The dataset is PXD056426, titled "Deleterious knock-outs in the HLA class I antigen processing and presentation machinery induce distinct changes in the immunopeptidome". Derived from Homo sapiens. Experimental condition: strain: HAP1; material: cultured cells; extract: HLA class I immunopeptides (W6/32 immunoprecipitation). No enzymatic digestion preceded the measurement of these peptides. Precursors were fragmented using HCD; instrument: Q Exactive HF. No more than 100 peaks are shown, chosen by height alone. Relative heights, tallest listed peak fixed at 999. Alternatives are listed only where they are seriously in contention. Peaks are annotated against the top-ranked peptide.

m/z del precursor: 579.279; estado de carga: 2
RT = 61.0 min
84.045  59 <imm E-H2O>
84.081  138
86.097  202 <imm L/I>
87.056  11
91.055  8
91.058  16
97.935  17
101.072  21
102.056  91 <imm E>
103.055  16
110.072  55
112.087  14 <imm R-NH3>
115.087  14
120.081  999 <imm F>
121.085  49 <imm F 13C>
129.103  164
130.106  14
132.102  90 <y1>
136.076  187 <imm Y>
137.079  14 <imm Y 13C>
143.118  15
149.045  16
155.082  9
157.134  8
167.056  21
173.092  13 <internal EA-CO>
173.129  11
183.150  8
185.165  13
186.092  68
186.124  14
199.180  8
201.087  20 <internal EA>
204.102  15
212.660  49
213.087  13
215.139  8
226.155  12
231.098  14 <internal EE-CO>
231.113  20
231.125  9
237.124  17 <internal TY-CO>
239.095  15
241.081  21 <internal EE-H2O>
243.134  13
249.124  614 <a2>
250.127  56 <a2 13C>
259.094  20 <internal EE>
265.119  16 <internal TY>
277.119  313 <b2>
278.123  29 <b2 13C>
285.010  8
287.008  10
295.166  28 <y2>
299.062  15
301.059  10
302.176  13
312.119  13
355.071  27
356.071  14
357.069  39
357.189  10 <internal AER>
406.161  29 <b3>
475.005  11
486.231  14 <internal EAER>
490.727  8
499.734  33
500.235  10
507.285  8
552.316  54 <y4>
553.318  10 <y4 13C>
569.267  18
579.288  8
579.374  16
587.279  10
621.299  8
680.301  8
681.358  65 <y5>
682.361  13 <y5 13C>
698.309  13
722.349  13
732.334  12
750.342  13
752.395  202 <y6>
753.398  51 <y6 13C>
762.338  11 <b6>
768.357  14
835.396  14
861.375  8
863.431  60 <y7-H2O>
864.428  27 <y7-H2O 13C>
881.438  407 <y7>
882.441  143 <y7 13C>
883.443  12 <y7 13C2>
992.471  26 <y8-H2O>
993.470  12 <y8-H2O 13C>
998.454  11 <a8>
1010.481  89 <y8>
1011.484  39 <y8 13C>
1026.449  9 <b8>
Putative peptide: FEEAERTYL, probability 0.99
Matched intensity: 78%
Cleavages seen: 8 of 8
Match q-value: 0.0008
Observed mass: 1156.543 Da